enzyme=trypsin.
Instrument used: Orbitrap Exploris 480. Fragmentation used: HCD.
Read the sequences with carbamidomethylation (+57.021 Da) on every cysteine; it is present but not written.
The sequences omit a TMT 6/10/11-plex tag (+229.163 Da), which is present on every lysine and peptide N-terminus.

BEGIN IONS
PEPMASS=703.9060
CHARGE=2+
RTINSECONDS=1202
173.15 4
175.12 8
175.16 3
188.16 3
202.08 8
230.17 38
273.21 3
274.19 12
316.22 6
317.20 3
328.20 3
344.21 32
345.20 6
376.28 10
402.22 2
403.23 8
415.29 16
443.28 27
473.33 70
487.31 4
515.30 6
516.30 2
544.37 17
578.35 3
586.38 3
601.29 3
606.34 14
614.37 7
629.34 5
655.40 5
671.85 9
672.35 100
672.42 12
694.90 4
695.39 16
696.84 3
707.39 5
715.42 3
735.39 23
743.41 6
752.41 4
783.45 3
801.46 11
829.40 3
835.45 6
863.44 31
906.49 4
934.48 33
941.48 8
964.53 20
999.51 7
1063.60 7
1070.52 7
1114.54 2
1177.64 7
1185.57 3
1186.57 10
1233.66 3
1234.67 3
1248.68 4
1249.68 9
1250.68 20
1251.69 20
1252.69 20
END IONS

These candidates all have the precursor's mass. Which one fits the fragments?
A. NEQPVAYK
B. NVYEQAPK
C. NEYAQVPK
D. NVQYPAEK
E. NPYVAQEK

The peptide is NVYEQAPK (B). The number of matched b and y ions is 3 for A, 13 for B, 5 for C, 5 for D and 3 for E.

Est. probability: 0.99
Peak annotations:
mz,ion
230.17,whole tag
316.22,a1
344.21,b1
376.28,y1
415.29,a2
443.28,b2
473.33,y2
544.37,y3
578.35,a3
606.34,b3
655.40,y4-17
672.42,y4
694.90,p-18(2+)
695.39,p-17(2+)
707.39,a4
735.39,b4
783.45,y5-18
801.46,y5
835.45,a5
863.44,b5
906.49,a6
934.48,b6
964.53,y6
1063.60,y7
Likely also present: DGIVEM[+15.9949]DEVR, charge 2, m/z 704.35; its peaks: y1 175.12, y2 274.19, b2 402.22, y3 403.23, b3 515.30, b4 614.37, b5 743.41